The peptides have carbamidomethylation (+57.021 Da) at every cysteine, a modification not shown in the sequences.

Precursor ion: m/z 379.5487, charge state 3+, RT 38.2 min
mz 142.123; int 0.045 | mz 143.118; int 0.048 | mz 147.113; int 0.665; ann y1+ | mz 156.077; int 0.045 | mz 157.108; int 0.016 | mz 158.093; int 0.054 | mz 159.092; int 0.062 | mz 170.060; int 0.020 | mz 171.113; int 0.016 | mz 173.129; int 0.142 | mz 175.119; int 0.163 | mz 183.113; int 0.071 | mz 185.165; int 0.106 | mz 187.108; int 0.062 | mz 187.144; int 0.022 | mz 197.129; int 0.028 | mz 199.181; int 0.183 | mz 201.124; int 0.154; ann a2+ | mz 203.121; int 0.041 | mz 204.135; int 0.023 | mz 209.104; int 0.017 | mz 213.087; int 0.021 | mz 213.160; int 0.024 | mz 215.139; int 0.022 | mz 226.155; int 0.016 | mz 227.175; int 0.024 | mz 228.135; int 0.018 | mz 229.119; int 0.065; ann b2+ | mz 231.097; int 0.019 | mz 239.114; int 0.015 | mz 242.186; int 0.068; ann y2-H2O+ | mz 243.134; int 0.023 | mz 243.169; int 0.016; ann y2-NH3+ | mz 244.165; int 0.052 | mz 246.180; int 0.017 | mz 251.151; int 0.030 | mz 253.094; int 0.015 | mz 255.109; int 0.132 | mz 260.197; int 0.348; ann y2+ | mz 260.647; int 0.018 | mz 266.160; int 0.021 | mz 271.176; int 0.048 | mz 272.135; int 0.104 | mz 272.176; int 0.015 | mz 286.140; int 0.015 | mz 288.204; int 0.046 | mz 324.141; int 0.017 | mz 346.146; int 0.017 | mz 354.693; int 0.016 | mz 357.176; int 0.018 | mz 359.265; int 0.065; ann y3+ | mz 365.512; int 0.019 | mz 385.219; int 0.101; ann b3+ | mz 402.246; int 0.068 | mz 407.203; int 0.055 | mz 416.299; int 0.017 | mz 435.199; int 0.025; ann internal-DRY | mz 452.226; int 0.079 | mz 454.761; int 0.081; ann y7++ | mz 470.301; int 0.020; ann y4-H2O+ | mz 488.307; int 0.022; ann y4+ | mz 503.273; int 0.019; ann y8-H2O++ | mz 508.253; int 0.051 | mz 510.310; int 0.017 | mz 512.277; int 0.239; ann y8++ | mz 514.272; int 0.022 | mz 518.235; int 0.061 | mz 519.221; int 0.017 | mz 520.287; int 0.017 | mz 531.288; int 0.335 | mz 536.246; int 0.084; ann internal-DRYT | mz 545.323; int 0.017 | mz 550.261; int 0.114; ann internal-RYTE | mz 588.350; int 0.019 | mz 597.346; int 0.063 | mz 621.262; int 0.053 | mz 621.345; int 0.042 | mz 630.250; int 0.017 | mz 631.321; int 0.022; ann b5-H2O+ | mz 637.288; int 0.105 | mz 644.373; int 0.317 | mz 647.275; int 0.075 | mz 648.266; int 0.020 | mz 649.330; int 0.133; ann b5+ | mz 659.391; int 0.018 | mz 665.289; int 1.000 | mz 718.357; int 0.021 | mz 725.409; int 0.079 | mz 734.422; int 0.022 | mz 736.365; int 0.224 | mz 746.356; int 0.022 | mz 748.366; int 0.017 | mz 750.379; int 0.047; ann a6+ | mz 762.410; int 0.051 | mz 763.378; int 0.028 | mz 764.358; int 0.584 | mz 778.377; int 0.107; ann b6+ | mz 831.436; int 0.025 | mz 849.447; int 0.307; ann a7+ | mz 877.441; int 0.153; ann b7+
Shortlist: {"IDRYTEVLK": "99%"}
Mods: none
Chemical formula: C51H85N13O16
Error: +0.5 ppm
Bond coverage: 7 of 8
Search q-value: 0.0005
Measured neutral mass: 1135.624 Da

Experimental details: The biological material was derived from Equus caballus. The protein sample was treated with trypsin for digestion. How were the ions fragmented? By HCD.